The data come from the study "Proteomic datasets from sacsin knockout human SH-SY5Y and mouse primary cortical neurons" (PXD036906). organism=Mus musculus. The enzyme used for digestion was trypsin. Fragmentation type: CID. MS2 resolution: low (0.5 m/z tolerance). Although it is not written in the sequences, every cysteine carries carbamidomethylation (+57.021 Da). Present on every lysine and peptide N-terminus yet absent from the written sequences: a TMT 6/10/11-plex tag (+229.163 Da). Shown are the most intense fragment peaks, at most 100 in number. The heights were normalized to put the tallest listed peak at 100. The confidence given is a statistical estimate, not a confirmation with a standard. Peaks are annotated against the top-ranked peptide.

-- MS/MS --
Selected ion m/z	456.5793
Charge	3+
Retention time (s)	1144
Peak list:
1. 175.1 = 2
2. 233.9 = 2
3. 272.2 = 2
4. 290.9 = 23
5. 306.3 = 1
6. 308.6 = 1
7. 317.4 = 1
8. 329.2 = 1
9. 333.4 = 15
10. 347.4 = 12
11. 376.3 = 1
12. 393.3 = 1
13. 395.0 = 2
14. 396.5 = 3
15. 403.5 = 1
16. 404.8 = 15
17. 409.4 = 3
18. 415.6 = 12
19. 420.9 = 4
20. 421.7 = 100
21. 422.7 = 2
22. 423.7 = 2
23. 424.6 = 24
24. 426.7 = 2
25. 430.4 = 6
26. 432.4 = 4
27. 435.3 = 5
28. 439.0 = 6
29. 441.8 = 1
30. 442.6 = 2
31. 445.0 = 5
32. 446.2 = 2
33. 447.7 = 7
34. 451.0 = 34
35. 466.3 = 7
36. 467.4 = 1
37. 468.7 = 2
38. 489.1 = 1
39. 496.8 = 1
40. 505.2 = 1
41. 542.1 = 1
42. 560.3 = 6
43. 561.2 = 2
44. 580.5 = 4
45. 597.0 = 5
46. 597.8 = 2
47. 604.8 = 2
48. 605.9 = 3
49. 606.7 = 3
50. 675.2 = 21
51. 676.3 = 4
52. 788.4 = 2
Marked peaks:
  451.0 precursor-H2O+++
  290.9 b3++
  675.2 y5
  404.8 b5++
  347.4 b4++ or y8+++
  466.3 b2
  560.3 y4
  676.3 y5 M+1
  580.5 b3
  788.4 y6
  395.0 y6++
  175.1 y1
  561.2 y4 M+1
  467.4 b2 M+1
Leading candidate: VHNIDQQER
Est. probability: 99%
Other candidates: none
Chemical formula: C54[13C]4H95N18[15N]O19
Precursor error: +0.3 ppm
Explained intensity: 36%
Cleavages seen: 5 of 8
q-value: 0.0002
Protein: Phosphatidylinositol 4-phosphate 5-kinase type-1 gamma (Pip5k1c, O70161)
Protein positions: 323-331
Organism: Mus musculus
Observed mass: 1366.716 Da
Order not shown by the fragments: V1-H2, Q6-E8